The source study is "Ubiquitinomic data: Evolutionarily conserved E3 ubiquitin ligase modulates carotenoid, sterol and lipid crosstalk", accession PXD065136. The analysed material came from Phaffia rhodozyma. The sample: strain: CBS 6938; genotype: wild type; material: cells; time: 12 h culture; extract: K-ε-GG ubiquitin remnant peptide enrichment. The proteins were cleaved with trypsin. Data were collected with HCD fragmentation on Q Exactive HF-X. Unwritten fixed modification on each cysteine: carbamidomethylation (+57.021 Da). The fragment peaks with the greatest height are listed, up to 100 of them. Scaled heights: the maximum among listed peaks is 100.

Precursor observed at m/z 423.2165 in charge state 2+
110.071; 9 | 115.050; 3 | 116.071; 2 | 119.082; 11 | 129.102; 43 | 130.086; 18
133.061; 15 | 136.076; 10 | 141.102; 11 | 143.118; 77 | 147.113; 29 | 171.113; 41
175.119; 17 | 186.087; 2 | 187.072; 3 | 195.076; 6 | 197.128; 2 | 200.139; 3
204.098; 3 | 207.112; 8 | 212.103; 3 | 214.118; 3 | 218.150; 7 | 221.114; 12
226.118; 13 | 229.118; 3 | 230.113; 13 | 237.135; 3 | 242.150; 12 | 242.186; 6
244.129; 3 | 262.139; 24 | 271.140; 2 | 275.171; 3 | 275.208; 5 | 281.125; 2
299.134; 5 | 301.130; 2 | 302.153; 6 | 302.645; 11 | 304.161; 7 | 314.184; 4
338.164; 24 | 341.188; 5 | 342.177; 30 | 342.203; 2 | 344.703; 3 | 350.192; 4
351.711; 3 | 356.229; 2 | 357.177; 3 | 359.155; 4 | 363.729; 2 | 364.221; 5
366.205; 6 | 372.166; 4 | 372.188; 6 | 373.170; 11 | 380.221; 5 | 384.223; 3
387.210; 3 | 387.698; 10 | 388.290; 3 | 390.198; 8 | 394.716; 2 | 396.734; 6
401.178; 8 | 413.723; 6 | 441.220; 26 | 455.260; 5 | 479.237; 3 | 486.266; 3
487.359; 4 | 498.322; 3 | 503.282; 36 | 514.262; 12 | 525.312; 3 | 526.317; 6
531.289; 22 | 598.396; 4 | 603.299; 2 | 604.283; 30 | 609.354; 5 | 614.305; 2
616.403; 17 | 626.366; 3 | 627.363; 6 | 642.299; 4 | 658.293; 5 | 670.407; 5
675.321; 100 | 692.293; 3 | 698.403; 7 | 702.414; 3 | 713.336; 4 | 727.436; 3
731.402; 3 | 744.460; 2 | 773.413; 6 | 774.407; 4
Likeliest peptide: AVAYHER, almost certain, 99%
Modifications: none; Error: -0.8 ppm; Cleavages seen: 6 of 6; Species: Phaffia rhodozyma; Observed mass: 844.418 Da; Order not shown by the fragments: none
Explained peaks: 110.071 (immonium H) | 136.076 (immonium Y) | 143.118 (a2) | 171.113 (b2) | 175.119 (y1) | 242.150 (b3) | 302.645 (y4^2) | 304.161 (y2) | 338.164 (y5^2) | 372.166 (internal-AYH) | 387.698 (y6^2) | 441.220 (y3) | 604.283 (y4) | 658.293 (y5-NH3) | 675.321 (y5)
Probably co-isolated: TQEVLKK, charge 2, m/z 423.26; its peaks: 147.113 (y1) | 230.113 (b2) | 275.208 (y2) | 359.155 (b3) | 388.290 (y3) | 487.359 (y4) | 616.403 (y5) | 744.460 (y6)